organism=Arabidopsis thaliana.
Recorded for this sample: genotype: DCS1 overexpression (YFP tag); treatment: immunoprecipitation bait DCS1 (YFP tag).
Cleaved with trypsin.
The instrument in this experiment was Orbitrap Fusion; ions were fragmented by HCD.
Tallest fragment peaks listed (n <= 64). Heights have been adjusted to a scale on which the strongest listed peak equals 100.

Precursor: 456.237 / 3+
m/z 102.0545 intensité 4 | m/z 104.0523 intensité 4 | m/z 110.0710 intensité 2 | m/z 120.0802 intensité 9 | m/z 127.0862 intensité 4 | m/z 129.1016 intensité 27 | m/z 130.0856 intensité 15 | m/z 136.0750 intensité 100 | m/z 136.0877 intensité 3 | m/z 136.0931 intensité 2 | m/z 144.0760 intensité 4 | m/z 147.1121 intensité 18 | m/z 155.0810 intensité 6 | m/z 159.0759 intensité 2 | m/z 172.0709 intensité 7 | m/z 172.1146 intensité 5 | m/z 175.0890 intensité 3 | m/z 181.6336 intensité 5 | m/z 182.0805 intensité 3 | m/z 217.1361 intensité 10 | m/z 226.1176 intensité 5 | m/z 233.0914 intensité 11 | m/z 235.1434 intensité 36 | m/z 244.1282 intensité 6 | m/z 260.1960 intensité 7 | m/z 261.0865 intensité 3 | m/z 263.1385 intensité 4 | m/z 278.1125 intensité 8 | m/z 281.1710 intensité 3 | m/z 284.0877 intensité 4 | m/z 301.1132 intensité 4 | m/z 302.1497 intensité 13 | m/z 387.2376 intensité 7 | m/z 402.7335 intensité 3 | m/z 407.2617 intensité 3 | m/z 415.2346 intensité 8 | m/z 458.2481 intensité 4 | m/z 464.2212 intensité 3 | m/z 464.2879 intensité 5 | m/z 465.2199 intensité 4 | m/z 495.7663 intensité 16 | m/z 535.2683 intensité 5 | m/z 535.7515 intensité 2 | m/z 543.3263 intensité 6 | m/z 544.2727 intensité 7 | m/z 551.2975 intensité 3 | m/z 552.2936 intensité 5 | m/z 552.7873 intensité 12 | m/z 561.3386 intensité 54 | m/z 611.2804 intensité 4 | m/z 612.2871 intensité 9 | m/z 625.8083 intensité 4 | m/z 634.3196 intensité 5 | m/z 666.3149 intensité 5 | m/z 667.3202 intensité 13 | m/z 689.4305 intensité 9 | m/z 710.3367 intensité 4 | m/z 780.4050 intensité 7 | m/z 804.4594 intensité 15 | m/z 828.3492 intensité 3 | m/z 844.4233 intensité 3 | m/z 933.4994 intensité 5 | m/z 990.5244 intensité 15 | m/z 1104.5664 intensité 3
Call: VYNGEDKPGFLK (confidence 99%)
PTMs: none; Explained intensity: 75%; Backbone bonds with an ion: 11 of 11; Precursor neutral mass: 1365.689 Da; Order not shown by the fragments: none
Ion assignments: y1 = 147.1121; y2 = 260.1960; y3 = 407.2617; y4 = 464.2879; y5 = 561.3386; y5 2+ = 281.1710; y6 = 689.4305; y7 = 804.4594; y7 2+ = 402.7335; y8 = 933.4994; y9 = 990.5244; y9 2+ = 495.7663; y10 = 1104.5664; y10 2+ = 552.7873; y11 2+ = 634.3196; b2 = 263.1385; y1-H2O = 129.1016; y1-NH3 = 130.0856; y8-H2O 2+ = 458.2481; y10-NH3 2+ = 544.2727; y11-NH3 2+ = 625.8083; a2 = 235.1434; int(PG-CO) = 127.0862; int(NG-CO) = 144.0760; int(PG) = 155.0810; int(NG) = 172.0709; int(DK) = 244.1282; int(YN) = 278.1125; int(NGE) = 301.1132; int(PGF) = 302.1497; int(PGFL) = 415.2346; imm(E) = 102.0545; imm(F) = 120.0802; imm(Y) = 136.0750